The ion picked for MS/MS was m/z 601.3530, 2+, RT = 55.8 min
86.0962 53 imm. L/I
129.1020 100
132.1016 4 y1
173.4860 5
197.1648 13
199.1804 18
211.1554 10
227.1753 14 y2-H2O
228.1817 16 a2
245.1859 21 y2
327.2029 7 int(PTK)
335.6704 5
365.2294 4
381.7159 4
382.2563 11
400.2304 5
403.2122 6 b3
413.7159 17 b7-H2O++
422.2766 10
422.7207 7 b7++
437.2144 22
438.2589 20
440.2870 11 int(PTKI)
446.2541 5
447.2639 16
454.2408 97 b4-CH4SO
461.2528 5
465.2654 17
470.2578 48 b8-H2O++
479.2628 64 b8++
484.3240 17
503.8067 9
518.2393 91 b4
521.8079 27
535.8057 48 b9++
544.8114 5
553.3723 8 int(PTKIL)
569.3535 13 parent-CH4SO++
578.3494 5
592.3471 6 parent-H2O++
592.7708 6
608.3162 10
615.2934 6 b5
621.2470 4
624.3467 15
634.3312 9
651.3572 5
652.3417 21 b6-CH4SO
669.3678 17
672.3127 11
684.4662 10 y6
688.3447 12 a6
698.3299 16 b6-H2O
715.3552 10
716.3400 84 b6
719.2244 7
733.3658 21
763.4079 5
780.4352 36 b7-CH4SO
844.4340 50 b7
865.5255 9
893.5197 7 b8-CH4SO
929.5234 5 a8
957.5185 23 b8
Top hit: RVM(ox)DPTKILI [confident]
Modifications: oxidation on M3
Elemental formula: C53H96N14O15S
Theoretical neutral mass: 1200.6900 Da
Precursor mass error: +1.2 ppm
Bond coverage: 7 of 9
Protein: PAN2-PAN3 deadenylation complex subunit PAN3 (PAN3, Q58A45)
Residues: 639-648
Species: Homo sapiens
Order not fixed by the main ion series: R1-M3

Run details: Source species: Homo sapiens. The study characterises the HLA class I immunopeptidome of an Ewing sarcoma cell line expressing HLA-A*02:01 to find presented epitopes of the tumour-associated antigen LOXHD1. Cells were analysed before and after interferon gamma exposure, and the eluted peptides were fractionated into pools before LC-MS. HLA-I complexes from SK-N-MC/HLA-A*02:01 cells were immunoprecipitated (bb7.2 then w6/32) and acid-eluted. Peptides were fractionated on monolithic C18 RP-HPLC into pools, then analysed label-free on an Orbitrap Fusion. Sample details: run type: fraction series; strain: SK-N-MC expressing HLA-A*02:01; material: cells; health: Ewing sarcoma; treatment: interferon gamma; dose: 100 IU/mL; time: 24 h; extract: HLA class I peptides (bb7.2 immunoprecipitation); fraction: 4. Enzyme field: none; sample not digested. Mass spectrometer Orbitrap Fusion, fragmentation HCD.